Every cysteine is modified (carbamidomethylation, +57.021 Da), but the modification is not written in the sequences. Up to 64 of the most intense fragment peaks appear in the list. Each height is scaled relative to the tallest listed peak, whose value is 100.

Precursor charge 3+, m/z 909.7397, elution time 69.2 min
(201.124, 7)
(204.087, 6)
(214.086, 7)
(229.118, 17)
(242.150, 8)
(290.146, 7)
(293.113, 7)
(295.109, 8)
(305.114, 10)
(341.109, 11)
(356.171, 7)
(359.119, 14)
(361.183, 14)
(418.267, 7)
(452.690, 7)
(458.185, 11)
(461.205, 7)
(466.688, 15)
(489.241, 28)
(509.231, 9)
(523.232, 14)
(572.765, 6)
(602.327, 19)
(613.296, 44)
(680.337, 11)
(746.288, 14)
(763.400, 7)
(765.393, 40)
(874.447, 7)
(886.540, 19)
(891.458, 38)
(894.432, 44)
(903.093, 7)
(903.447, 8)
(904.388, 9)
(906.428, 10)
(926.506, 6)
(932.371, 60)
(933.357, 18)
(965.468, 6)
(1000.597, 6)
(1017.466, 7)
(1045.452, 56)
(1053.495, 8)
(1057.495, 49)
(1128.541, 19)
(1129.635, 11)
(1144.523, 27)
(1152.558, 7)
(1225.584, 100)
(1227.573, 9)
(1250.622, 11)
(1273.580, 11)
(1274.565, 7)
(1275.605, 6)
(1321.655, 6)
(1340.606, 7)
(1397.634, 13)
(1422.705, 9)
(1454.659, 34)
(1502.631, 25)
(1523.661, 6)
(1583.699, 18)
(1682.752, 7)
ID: FAHN[+0.9840]GSMWIVEGGDPAYEYIQADR (0.90)
Modifications: deamidation on N4 | Elemental formula: C122H171N31O39S | Monoisotopic mass: 2726.2071 Da | Error: -3.6 ppm | Intensity explained: 71% | Protein match: Alcohol dehydrogenase (PSYICH_LOCUS8576, A0A9P0CYU8) | Position in protein: 238-261 | Measured neutral mass: 2726.197 Da | Order taken from the database: F1-H3, N4-M7, D23-R24
Explained peaks: y2 290.146; y3 361.183; y4 489.241; y5 602.327; y6 765.393; y7 894.432; y8 1057.495; y9 1128.541; y10 1225.584; y10^2+ 613.296; y11 1340.606; y12 1397.634; y13 1454.659; y14 1583.699; y15 1682.752; b3 356.171; b7 746.288; b8 932.371; b8^2+ 466.688; b9 1045.452; b9^2+ 523.232; b10 1144.523; b10^2+ 572.765; b11 1273.580; b14 1502.631; a9 1017.466; internal VE-CO 201.124; internal VE 229.118; internal IQ 242.150; internal YE 293.113; internal EGGD 359.119; internal PAYE 461.205

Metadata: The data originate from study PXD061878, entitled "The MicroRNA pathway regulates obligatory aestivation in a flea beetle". This sample is of Psylliodes chrysocephalus origin. Experimental condition: material: whole body, adult females (pool of 4). Enzyme: trypsin. Tandem mass spectra were obtained on Q Exactive by means of HCD fragmentation.